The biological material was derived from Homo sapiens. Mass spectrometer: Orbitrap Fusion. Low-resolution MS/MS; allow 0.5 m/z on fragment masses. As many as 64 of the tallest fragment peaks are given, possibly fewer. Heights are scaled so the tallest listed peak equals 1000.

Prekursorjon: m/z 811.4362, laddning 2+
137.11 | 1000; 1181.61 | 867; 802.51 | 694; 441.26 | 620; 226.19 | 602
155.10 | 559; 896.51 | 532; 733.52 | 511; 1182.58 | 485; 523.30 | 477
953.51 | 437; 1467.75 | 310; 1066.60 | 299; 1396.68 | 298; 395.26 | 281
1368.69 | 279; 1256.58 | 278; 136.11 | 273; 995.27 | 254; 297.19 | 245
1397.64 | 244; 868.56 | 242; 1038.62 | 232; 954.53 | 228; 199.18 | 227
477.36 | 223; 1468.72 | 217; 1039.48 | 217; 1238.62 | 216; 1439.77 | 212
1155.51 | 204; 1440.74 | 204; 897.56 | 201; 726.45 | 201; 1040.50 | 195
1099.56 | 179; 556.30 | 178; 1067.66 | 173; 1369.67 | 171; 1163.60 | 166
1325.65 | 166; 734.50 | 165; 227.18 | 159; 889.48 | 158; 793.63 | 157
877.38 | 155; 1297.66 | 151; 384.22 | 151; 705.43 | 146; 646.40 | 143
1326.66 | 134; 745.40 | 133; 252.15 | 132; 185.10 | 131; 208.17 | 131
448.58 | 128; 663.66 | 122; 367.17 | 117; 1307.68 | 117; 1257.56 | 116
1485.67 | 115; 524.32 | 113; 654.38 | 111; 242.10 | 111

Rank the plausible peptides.
R[Label:13C(6)15N(4)]VEQPLYGLDGSAAK[Label:13C(6)15N(2)]
Confidence: firm, 99%

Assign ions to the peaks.
137.11 (y1-18), 1181.61 (b10), 802.51 (precursor-18^2), 441.26 (y5), 226.19 (y2), 155.10 (y1), 896.51 (b7), 733.52 (b6), 1182.58 (b10 isotope), 523.30 (b4), 953.51 (b8), 1467.75 (b14), 1066.60 (b9), 1396.68 (b13), 395.26 (b3), 1368.69 (a13), 136.11 (imm(Y)), 297.19 (y3), 1397.64 (b13 isotope), 1038.62 (a9), 954.53 (b8 isotope), 477.36 (b8^2), 1468.72 (b14 isotope), 1238.62 (b11), 1439.77 (a14), 897.56 (b7 isotope), 726.45 (y8), 1099.56 (y11), 556.30 (y6), 1067.66 (b9 isotope), 1163.60 (b10-18), 1325.65 (b12), 734.50 (b6 isotope), 889.48 (y9), 1297.66 (a12), 384.22 (y4), 705.43 (a6), 1326.66 (b12 isotope), 208.17 (y2-18), 367.17 (a3 or y4-17), 1307.68 (b12-18), 524.32 (b4 isotope)

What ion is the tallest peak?
The ion y1-18 gives the peak at m/z 137.11; it corresponds to the last residue (K), charge 1+ after loss of water.

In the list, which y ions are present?
y1, y2, y3, y4, y5, y6, y8, y9 and y11.

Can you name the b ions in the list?
b3, b4, b6, b7, b8, b9, b10, b11, b12, b13 and b14.

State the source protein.
Serine/threonine-protein kinase tousled-like 2 (TLK2, Q86UE8), residues 123 to 137.